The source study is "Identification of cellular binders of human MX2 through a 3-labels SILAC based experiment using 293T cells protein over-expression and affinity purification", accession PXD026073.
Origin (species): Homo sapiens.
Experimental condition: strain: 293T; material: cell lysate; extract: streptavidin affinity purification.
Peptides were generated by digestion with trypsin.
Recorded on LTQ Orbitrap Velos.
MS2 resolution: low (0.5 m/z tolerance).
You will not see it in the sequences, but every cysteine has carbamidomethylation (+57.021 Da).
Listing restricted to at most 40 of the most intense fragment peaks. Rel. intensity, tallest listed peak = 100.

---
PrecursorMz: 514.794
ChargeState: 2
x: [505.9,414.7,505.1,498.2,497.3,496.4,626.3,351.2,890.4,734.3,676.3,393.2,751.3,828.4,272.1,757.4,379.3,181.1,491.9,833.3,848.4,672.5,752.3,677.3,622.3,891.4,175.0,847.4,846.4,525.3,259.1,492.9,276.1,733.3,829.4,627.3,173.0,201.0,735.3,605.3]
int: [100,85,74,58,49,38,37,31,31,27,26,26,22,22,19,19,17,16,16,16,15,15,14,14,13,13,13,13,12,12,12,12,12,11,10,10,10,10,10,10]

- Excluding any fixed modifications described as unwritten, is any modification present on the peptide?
  Yes, the following: a SILAC label on K6 and a heavy SILAC label on R9.

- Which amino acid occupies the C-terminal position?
  Arginine (R)

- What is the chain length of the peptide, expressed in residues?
  Length: 9 residues.

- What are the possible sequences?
  1. SLAMTK[+4.0251]PDR[+6.0201] (prob. 99%)

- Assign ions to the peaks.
  parent-H2O^2+ (505.9), y7^2+ (414.7), y5 (626.3), y3 (393.2), y7 (828.4), b3 (272.1), y6 (757.4), y6^2+ (379.3), y1 (181.1), b8 (848.4), y4 (525.3), b7 (733.3), y7 isotope (829.4), y5 isotope (627.3), a2 (173.0), b2 (201.0)